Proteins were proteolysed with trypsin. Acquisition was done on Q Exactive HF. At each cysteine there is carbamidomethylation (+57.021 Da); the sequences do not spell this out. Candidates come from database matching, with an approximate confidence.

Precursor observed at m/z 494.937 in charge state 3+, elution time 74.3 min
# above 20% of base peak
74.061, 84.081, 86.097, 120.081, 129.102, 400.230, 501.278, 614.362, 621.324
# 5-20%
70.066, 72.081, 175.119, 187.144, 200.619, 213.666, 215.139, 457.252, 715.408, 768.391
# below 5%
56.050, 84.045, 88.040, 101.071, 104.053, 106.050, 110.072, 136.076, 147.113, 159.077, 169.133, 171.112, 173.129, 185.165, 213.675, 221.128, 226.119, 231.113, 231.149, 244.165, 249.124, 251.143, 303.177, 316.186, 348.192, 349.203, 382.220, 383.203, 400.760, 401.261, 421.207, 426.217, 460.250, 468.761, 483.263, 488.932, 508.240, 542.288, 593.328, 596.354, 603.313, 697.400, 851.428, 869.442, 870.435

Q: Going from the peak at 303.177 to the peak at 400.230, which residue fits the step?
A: Observed 97.053, residue mass 97.053, matched to proline (P).

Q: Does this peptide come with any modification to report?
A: No, none.

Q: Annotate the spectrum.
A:
175.119 → y1 +R
303.177 → y2 +Q
400.230 → y3 +P
200.619 → y3²⁺
501.278 → y4 +T
251.143 → y4²⁺
614.362 → y5 +L
715.408 → y6 +T
421.207 → b3 +KYE
508.240 → b4 +S
621.324 → b5 +L
768.391 → b6 +F
869.442 → b7 +T
542.288 → b9²⁺ +LT
382.220 → y3-H2O
383.203 → y3-NH3
483.263 → y4-H2O
596.354 → y5-H2O
697.400 → y6-H2O
349.203 → y6-H2O²⁺
603.313 → b5-H2O
851.428 → b7-H2O
426.217 → b7-H2O²⁺
593.328 → a5
488.932 → p-H2O³⁺
187.144 → TL-CO internal
215.139 → TL internal
221.128 → FT-CO internal
226.119 → PQ internal
231.113 → FT-H2O internal
249.124 → FT internal
316.186 → TLT internal
348.192 → SLF internal
70.066 → Imm-P
74.061 → Imm-T
84.045 → Imm-E-H2O
84.081 → Imm-K-NH3
86.097 → Imm-L/I
101.071 → Imm-Q
120.081 → Imm-F
136.076 → Imm-Y

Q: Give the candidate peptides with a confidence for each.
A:
1) KYESLFTLTPQR (confidence 0.99)

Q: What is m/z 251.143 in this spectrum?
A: m/z 251.143 is y4²⁺: the last 4 residues (TPQR), charge 2+.

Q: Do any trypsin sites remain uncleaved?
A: It contains 1, located after K1.